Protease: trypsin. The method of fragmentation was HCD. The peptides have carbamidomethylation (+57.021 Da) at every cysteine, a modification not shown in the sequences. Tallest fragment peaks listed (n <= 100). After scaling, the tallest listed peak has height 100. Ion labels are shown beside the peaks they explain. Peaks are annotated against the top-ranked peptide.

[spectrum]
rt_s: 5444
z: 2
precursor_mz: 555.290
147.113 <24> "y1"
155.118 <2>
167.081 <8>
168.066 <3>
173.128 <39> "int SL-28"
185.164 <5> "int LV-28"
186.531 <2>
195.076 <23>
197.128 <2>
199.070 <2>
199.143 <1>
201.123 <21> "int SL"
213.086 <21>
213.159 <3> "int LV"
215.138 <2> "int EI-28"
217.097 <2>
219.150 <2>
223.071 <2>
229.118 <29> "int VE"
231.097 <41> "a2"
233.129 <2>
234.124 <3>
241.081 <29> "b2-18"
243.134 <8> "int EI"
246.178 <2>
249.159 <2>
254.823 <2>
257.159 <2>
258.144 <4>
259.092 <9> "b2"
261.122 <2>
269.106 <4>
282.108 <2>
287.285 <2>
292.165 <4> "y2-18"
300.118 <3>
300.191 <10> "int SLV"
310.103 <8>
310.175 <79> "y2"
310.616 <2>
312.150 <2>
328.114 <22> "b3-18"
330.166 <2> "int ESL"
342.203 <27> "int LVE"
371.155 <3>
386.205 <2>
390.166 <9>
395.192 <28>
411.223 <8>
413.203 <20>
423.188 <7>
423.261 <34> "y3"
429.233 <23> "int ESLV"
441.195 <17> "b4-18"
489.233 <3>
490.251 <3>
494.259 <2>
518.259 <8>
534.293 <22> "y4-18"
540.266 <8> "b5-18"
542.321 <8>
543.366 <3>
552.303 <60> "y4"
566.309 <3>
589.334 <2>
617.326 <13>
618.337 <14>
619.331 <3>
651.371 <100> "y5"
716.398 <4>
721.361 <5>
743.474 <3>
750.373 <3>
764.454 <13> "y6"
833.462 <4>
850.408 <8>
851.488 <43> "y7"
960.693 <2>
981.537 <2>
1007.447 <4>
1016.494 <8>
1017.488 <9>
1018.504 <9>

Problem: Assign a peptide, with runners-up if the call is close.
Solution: EESLVEIYK (0.99)
Probable co-eluting peptide: KPYEVVVLMHPDASLEEQK/4 at m/z 553.79, with b4 518.26, b5 617.33, b6 716.40, y9 1016.49